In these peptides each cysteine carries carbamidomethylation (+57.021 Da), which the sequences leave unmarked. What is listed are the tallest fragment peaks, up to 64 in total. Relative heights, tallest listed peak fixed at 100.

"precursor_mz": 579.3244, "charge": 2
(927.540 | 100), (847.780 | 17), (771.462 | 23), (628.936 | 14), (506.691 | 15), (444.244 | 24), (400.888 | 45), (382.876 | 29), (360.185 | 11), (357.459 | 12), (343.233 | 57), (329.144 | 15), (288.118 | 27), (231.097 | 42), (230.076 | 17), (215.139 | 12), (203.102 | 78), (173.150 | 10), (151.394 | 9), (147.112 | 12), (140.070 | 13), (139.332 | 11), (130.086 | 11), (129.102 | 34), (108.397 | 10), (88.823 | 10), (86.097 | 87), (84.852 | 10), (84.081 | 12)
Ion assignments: y1 = 147.112 | y3 = 343.233 | y7 = 771.462 | y9 = 927.540 | b2 = 231.097 | b3 = 288.118 | y1-18 = 129.102 | y1-17 = 130.086 | a2 = 203.102 | imm(K-17) = 84.081 | imm(L/I) = 86.097
First choice: TEGVSLDLPVK
Confidence: 99%
Modified residues: none
Molecular formula: C51H88N12O18
Precursor error: +0.3 ppm
Backbone bonds with an ion: 5 of 10
Source protein: Ketoreductase domain-containing protein (GSPATT00009600001, A0CR68)
Residues: 252-262
Order not fixed by the main ion series: T1-E2, S5-L8, P9-V10

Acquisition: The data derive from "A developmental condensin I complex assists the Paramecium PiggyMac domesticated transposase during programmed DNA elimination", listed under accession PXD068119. The sample was obtained from Paramecium tetraurelia. Enzyme used for proteolysis: trypsin. Analysis was carried out on timsTOF Pro 2.